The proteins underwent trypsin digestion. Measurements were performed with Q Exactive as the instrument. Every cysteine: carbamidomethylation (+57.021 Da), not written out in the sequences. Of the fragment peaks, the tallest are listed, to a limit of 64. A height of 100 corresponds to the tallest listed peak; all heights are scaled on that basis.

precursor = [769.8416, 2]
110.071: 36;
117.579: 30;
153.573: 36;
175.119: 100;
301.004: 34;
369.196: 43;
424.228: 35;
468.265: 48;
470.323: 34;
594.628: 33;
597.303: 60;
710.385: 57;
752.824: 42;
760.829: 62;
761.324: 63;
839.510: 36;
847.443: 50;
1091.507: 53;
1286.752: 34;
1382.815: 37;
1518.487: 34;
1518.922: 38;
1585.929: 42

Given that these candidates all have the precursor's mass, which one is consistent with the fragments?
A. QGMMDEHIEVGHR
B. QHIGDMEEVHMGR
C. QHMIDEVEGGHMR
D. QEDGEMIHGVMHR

A.

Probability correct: 99%
Peak labels:
110.071: imm(H)
175.119: y1
369.196: y3
424.228: y7(2+)
468.265: y4
597.303: y5
710.385: y6
760.829: precursor-H2O(2+)
761.324: precursor-NH3(2+)
847.443: y7
1091.507: y9